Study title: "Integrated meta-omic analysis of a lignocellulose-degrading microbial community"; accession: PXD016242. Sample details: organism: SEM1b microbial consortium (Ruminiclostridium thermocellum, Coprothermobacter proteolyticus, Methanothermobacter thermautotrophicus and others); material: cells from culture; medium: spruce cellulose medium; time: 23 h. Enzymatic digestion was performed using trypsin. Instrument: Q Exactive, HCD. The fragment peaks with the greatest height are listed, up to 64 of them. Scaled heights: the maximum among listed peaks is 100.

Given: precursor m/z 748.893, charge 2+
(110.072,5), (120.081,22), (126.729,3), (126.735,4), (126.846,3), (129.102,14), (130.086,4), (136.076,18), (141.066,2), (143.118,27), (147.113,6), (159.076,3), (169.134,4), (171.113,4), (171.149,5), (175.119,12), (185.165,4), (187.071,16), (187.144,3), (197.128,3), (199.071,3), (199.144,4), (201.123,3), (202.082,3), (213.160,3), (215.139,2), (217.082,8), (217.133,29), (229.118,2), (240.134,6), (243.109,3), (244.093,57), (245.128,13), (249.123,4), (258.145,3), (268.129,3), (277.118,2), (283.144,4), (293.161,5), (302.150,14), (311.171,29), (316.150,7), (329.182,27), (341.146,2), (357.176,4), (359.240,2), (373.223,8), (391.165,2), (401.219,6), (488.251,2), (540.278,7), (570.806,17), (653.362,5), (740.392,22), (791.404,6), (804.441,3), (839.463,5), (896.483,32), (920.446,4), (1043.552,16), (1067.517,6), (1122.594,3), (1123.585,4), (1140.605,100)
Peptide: AN[Deamidated]GIPFGVSITYTR
Estimated probability: 0.98
Modified residues: deamidation on N2; Elemental formula: C68H105N17O21; Intensity explained: 73%; Protein's organism: Coprothermobacter proteolyticus; Order not shown by the fragments: A1-N2, T11-T13
Fragment ions: 175.12: y1; 540.28: y4; 653.36: y5; 740.39: y6; 839.46: y7; 896.48: y8; 1043.55: y9; 1140.61: y10; 570.81: y10^2; 187.07: b2; 244.09: b3; 357.18: b4; 1122.59: y10-H2O; 1123.59: y10-NH3; 159.08: a2; 329.18: a4; 143.12: internal GI-CO; 171.11: internal GI; 187.14: internal IT-CO; 197.13: internal IT-H2O; 201.12: internal SI; 215.14: internal IT; 217.13: internal PF-CO; 245.13: internal PF; 302.15: internal PFG; 401.22: internal PFGV; 488.25: internal PFGVS; 120.08: immonium F; 136.08: immonium Y